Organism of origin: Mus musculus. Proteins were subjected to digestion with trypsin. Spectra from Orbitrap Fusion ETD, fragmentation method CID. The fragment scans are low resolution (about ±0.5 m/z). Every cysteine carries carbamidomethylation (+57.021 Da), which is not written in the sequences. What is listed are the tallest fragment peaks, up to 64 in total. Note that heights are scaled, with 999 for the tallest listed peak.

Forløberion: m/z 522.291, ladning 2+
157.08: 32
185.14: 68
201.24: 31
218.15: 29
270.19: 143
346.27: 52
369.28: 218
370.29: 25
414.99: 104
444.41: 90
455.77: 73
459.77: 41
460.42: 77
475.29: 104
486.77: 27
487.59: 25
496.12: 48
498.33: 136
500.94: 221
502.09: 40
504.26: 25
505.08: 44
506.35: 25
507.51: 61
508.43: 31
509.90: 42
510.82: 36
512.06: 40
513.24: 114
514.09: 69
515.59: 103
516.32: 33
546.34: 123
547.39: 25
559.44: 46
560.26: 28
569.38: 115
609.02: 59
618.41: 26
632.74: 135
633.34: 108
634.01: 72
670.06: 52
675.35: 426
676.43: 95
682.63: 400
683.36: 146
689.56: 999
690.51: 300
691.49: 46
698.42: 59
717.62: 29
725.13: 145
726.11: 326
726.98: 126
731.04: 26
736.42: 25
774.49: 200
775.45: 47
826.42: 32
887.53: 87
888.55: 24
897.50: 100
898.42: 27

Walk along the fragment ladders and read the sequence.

The precursor, m/z 522.291 with charge state 2+, has neutral mass 1042.567 Da.

y fragments, read from the C-terminus, starting with one water and one proton (19.018):
y2 218.15: +199.13 = a mass that would fit A + K/Q
y3 346.27: +128.12 = K/Q
y4 475.29: +129.02 = E
y5 546.34: +71.05 = A
y6 675.35: +129.01 = E
y7 774.49: +99.14 = V
y8 887.53: +113.04 = L/I
Whole peptide (MH+) minus the last y ion: 156.04 = a mass that would fit R, or G + V

With a proton (1.007) as the starting point, the b ladder from the N-terminus reads:
b 157.08: +156.07 = a mass that would fit R, or G + V
b 270.19: +113.11 = L/I
b 369.28: +99.09 = V
b 498.33: +129.05 = E
b 569.38: +71.05 = A
b 698.42: +129.04 = E
b 826.42: +128.00 = K/Q
b 897.50: +71.08 = A
What is left from the last b ion to MH+ less water: 128.06 = K/Q

That gives [156.07 Da]LVEAE(K/Q)A(K/Q); these steps do not settle the rest. I and L are not distinguished.

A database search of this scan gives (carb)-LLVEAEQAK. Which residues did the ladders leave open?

The gap of 156.07 is (carb)-L, calculated 156.090.
Its calculated mass is 1042.566 Da, and the precursor gives 1042.567.

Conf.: fairly high, 90%
Identified fragments:
- y2 +AK, 218.15
- y3 +Q, 346.27
- y4 +E, 475.29
- y5 +A, 546.34
- y6 +E, 675.35
- y7 +V, 774.49
- y8 +L, 887.53
- y8++, 444.41
- b1 +(carb)-L, 157.08
- b2 +L, 270.19
- b3 +V, 369.28
- b4 +E, 498.33
- b5 +A, 569.38
- b6 +E, 698.42
- b7 +Q, 826.42
- b8 +A, 897.50
- y2-NH3, 201.24
- parent-H2O++, 513.24
- b3 isotope, 370.29
- y5 isotope, 547.39
- y6 isotope, 676.43
- y7 isotope, 775.45
- y8 isotope, 888.55
- b8 isotope, 898.42